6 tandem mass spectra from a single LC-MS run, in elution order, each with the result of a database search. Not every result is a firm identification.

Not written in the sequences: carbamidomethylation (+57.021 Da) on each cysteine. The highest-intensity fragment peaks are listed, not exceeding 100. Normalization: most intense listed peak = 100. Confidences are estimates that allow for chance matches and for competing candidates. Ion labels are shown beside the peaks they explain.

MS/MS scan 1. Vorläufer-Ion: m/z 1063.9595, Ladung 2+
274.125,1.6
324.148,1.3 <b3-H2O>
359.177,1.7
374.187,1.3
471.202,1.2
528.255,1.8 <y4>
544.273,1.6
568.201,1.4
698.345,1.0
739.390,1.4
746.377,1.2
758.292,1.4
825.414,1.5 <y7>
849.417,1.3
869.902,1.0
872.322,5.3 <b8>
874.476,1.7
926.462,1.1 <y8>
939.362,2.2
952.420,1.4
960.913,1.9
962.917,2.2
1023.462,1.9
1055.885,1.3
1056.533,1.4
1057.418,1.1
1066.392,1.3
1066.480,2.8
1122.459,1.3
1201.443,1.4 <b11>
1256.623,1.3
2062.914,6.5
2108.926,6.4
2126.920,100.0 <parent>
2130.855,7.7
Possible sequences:
#1 FGHNEGDDPTMTSPLM(+15.99)YAK	uncertain, 60%

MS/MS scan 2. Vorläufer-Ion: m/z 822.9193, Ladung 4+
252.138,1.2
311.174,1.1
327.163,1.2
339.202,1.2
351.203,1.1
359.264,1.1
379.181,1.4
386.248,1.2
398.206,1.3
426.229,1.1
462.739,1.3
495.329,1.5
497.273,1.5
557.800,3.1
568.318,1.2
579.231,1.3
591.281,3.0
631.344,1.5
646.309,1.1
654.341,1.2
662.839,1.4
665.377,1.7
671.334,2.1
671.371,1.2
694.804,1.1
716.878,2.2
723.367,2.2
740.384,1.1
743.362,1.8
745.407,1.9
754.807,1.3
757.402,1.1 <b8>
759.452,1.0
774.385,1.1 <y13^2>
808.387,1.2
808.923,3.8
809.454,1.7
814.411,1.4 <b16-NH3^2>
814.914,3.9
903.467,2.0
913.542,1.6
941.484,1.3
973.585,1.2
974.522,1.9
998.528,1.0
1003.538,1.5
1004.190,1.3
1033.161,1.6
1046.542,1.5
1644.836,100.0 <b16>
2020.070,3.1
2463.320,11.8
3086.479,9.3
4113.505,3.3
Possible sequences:
#1 IMADLAAAVTRTVEAMPTHESFLRAMAQTR	uncertain, 60%
#2 AAPSAVETSLADLDVDGMSPREALEALYRLK	outside chance, 15%
More than one sequence is compatible with the scan.

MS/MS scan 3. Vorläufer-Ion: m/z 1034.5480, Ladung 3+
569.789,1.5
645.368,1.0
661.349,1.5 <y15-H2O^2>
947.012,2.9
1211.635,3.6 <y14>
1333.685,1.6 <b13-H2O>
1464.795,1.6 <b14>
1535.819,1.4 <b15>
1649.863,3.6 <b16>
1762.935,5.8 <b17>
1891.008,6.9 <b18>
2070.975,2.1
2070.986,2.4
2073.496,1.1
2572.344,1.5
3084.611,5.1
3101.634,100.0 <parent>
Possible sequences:
#1 KAGEEGLAPHFITIANIQPADGGAVIAAGNAK	uncertain, 60%

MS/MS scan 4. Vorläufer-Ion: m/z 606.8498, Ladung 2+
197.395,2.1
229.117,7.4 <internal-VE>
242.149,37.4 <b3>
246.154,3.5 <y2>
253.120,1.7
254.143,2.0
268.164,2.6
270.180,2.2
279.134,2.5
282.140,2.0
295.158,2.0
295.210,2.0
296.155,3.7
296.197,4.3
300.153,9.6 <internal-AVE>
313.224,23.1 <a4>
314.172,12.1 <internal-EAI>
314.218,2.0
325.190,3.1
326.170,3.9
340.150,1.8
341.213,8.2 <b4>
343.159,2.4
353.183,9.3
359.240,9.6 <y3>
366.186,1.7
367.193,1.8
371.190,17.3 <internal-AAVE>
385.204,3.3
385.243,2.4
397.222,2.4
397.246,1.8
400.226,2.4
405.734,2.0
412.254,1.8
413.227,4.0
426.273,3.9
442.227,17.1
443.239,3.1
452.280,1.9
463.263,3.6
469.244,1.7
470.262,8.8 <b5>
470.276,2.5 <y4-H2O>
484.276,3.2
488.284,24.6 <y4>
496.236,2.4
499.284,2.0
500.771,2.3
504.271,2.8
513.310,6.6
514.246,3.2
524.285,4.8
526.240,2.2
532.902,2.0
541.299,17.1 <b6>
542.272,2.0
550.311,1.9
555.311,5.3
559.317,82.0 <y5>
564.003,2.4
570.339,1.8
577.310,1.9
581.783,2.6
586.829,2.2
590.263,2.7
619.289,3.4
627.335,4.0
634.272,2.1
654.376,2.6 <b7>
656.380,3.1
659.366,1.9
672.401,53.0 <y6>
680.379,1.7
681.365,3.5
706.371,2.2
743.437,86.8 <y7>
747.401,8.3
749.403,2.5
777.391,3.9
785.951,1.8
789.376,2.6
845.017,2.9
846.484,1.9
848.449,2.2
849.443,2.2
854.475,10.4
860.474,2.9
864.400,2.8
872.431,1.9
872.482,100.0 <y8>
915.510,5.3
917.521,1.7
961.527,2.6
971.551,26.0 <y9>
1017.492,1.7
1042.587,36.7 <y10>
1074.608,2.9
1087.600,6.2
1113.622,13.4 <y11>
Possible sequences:
#1 VAAVEAIAELAR	secure, 99%
Cleavages seen: 10 of 11
Protein: NADP-dependent malic enzyme (CCNA_02704, A0A0H3CCV7)

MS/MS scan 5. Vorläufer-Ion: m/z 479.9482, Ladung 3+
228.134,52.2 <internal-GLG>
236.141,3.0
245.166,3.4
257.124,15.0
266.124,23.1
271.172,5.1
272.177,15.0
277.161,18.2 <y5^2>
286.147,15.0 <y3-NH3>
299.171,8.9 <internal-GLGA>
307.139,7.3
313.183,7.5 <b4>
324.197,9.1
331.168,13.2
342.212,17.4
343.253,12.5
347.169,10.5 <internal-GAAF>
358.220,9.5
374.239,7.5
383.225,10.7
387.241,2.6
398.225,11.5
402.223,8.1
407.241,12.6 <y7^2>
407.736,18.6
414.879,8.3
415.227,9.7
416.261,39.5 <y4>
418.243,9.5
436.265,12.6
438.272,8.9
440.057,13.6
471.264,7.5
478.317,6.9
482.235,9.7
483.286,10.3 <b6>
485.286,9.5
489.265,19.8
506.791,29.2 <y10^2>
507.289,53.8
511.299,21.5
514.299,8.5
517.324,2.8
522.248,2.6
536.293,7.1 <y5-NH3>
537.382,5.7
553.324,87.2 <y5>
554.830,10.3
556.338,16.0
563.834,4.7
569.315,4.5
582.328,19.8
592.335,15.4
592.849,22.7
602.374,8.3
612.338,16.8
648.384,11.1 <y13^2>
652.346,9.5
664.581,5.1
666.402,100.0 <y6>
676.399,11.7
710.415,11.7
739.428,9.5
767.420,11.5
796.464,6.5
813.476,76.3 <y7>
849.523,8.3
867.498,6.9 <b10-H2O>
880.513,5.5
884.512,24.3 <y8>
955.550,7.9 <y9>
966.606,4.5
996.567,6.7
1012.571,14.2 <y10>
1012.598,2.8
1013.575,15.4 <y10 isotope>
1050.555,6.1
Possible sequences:
#1 AAIGLGAAFLHLGAR	secure, 99%
Cleavages seen: 9 of 14
Protein: 2-polyprenylphenol 6-hydroxylase accessory protein ubiB (CCNA_03421, A0A0H3CD82)

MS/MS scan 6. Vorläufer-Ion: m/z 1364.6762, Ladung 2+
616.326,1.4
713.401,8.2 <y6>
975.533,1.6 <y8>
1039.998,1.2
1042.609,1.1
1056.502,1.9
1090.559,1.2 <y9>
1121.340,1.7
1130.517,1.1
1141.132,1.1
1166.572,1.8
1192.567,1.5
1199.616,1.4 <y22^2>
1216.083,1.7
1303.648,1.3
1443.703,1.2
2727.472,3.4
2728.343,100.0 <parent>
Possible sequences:
#1 GWSPQINTGAAVMIPDDYVPDLNVR	uncertain, 60%

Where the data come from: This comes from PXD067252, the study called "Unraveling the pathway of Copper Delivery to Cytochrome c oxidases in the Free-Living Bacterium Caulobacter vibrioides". Derived from Caulobacter vibrioides NA1000. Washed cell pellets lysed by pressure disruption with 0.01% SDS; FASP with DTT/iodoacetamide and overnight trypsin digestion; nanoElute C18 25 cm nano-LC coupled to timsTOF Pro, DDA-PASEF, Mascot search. Sample details: strain: NA1000; material: whole cells. The digest was prepared with trypsin. Spectra were acquired on timsTOF Pro.